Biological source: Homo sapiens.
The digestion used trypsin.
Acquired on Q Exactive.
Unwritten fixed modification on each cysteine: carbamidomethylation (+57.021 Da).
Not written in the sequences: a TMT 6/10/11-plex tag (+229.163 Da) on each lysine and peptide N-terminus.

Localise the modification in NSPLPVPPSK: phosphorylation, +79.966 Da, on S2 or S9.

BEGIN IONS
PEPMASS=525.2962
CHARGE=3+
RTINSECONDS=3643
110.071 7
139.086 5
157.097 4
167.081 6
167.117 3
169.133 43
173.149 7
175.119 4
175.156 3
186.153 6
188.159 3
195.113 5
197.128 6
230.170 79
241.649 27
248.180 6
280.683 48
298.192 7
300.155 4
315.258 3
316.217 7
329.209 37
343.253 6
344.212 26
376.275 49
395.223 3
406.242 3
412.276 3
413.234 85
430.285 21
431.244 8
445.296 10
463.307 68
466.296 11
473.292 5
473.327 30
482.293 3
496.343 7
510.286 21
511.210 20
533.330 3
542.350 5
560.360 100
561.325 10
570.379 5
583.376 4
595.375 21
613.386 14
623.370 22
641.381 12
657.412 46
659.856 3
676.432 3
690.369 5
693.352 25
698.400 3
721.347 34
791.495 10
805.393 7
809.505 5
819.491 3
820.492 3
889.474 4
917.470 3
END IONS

Assigned site S2: NS(ph)PLPVPPSK. A fit to y3^2+ at 280.683, y2 at 463.307 and y3 at 560.360 is obtained with S2 and not with S9.

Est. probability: 99%
Peak annotations:
376.275,y1 +K
463.307,y2 +S
560.360,y3 +P
280.683,y3^2+
657.412,y4 +P
329.209,y4^2+
344.212,b1 +N
511.210,b2 +S(ph)
721.347,b4 +PL
917.470,b6 +PV
445.296,y2-H2O
542.350,y3-H2O
413.234,b2-H3PO4
510.286,b3-H3PO4
623.370,b4-H3PO4
819.491,b6-H3PO4
316.217,a1
693.352,a4
889.474,a6
167.117,int PP-CO
169.133,int PV-CO
195.113,int PP
197.128,int PV
230.170,tag ion
820.492,b6-H3PO4 isotope